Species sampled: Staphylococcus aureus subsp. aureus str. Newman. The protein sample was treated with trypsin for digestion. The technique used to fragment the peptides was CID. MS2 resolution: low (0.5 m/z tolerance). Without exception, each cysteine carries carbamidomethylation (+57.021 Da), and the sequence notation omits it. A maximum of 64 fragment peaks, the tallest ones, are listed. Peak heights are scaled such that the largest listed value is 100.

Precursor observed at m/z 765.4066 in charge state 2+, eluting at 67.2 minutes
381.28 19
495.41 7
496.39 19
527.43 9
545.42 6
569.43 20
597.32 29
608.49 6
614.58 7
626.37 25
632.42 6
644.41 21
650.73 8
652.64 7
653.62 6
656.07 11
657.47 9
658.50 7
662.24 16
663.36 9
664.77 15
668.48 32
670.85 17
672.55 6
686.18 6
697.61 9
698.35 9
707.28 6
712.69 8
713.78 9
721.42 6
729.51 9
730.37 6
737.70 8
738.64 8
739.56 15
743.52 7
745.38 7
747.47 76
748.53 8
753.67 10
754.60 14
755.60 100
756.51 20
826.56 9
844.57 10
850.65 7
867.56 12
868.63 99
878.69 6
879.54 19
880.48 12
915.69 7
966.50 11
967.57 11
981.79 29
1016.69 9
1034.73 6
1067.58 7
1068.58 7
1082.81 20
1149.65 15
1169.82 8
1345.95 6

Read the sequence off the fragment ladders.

For the precursor at m/z 765.4066 in charge state 2+, the neutral mass is 1528.799 Da.

Reading from the C-terminal end, the y series starts at water plus a proton (19.018):
y? 381.28: +362.26 = a stretch of undetermined residues
y? 496.39: +115.11 = D
y? 597.32: +100.93 = T
y? 668.48: +71.16 = A
y? 755.60: +87.12 = S
y? 868.63: +113.03 = L/I
y? 981.79: +113.16 = L/I
y? 1082.81: +101.02 = T
y? 1169.82: +87.01 = S
Remainder from the last y ion to MH+: 359.99 = a stretch of undetermined residues

The b-ion series, read from the N-terminus, with a start of 1.007 (one proton):
b? 1034.73: +1033.72 = a stretch of undetermined residues
b? 1149.65: +114.92 = D
b? 1345.95: +196.30 = a gap (could be P + V, in either order)
Going from the last b ion to the whole peptide (MH+ minus water): 165.85 = a stretch of undetermined residues

Putting the steps together: [359.99]STLLSATD[196.30][165.85]. This is not a full sequence. Leu and Ile weigh the same, so both are written L.

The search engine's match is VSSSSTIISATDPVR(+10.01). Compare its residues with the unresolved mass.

Gap 359.99 -> VSSS (360.164)
Gap 196.30 -> PV (196.121)
Gap 165.85 -> R(+10.01) (166.109)
Its calculated mass is 1528.797 Da, and the precursor gives 1528.799.

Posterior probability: 99%
What each peak is:
755.60	y7
868.63	y8
668.48	y6
597.32	y5
981.79	y9
644.41	b7-H2O
1082.81	y10
496.39	y4
381.28	y3
1149.65	b12
844.57	b9-H2O
1016.69	b11-H2O
1169.82	y11
915.69	b10-H2O
850.65	y8-H2O
1345.95	b14
1034.73	b11
672.55	y13++